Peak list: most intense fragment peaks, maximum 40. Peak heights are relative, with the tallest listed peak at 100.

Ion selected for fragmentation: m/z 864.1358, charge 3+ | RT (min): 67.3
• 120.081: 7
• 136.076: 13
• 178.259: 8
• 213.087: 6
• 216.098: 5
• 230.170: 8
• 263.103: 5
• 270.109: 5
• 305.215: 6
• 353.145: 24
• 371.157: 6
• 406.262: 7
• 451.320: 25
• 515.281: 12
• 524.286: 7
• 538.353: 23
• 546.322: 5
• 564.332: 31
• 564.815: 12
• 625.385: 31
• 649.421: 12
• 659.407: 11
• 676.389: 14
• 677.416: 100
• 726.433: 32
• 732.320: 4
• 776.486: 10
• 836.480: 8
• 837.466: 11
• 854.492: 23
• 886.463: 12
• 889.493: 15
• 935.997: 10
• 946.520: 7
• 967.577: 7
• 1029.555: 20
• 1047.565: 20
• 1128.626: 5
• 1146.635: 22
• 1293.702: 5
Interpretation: [TMTpro]-TGTLPDGTVFDTNIQTSSK[TMTpro]
Confidence: firm, 99%
Modified residues: a TMTpro tag on the N-terminus and a TMTpro tag on K19
Elemental formula: C100[13C]14H186N24[15N]4O39
Error: +2.8 ppm
Protein match: Peptidyl-prolyl cis-trans isomerase FKBP3 (Fkbp3, Q62446)
Protein positions: 136-154
Species: Mus musculus
Precursor neutral mass: 2589.386 Da
Cleavage: one end was not made by the enzyme
Order not shown by the fragments: G2-T3, P5-D6, D11-N13
Fragment annotation:
• 120.081: 7 [immonium F]
• 136.076: 13 [unknown]
• 178.259: 8 [unknown]
• 213.087: 6 [internal PD]
• 216.098: 5 [internal TN]
• 230.170: 8 [unknown]
• 263.103: 5 [internal FD]
• 270.109: 5 [internal PDG]
• 305.215: 6 [cleaved tag]
• 353.145: 24 [unknown]
• 371.157: 6 [internal PDGT]
• 406.262: 7 [b1+]
• 451.320: 25 [y1+]
• 515.281: 12 [unknown]
• 524.286: 7 [unknown]
• 538.353: 23 [y2+]
• 546.322: 5 [b3-H2O+]
• 564.332: 31 [b3+]
• 564.815: 12 [unknown]
• 625.385: 31 [y3+]
• 649.421: 12 [a4+]
• 659.407: 11 [b4-H2O+]
• 676.389: 14 [unknown]
• 677.416: 100 [b4+]
• 726.433: 32 [y4+]
• 732.320: 4 [unknown]
• 776.486: 10 [unknown]
• 836.480: 8 [y5-H2O+]
• 837.466: 11 [y5-NH3+]
• 854.492: 23 [y5+]
• 886.463: 12 [unknown]
• 889.493: 15 [b6+]
• 935.997: 10 [unknown]
• 946.520: 7 [b7+]
• 967.577: 7 [y6+]
• 1029.555: 20 [b8-H2O+]
• 1047.565: 20 [b8+]
• 1128.626: 5 [b9-H2O+]
• 1146.635: 22 [b9+]
• 1293.702: 5 [b10+]

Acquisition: Sample: Mus musculus. Sample conditions: material: heart. Proteolytic enzyme: trypsin. Acquisition details: instrument Orbitrap Fusion Lumos, fragmentation HCD.